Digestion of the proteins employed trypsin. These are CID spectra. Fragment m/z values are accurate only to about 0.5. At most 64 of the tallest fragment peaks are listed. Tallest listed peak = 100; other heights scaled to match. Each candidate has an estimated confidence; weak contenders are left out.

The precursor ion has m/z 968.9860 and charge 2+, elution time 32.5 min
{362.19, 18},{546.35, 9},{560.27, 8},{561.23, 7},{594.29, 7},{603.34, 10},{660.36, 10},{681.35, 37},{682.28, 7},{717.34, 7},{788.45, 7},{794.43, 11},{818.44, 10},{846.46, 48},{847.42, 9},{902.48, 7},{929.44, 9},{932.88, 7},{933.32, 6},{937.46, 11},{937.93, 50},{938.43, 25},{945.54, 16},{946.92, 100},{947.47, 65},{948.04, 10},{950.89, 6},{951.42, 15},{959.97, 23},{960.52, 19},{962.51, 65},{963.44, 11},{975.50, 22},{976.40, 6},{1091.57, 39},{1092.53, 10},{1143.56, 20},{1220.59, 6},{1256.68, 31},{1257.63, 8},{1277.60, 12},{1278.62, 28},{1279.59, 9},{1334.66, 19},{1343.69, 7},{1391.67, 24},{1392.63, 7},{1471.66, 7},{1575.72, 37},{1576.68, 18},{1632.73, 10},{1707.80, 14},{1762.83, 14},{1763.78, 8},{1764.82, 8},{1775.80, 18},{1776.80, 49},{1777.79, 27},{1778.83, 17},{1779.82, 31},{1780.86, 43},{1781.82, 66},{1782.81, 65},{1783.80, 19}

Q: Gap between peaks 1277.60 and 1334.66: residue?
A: Taking the difference yields 57.06, in agreement with glycine (G), residue mass 57.02.

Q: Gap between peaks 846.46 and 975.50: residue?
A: Gap 129.04: glutamate (E), residue mass 129.04.

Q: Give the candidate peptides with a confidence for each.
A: (+304.21)-GPSGGGEEPALSQYQR, probability 0.99

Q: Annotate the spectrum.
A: y8 = 962.51 | b7 = 846.46 | y9 = 1091.57 | y15 = 1575.72 | y5 = 681.35 | b11 = 1256.68 | y13 = 1391.67 | p-H2O^2 = 959.97 | b8 = 975.50 | b10 = 1143.56 | y12 = 1334.66 | y15 M+1 = 1576.68 | b1 = 362.19 | y8-NH3 = 945.54 | b15 = 1762.83 | y11 = 1277.60 | y8 M+1 = 963.44 | y6 = 794.43 | a7 = 818.44 | y9 M+1 = 1092.53 | b5 = 660.36 | b4 = 603.34 | b3 = 546.35 | b15 M+1 = 1763.78 | b11 M+1 = 1257.63 | y4 = 594.29 | b13 = 1471.66 | b6 = 717.34 | y5 M+1 = 682.28 | b12 = 1343.69 | y13 M+1 = 1392.63 | y15^2 = 788.45 | b8 M+1 = 976.40 | y10 = 1220.59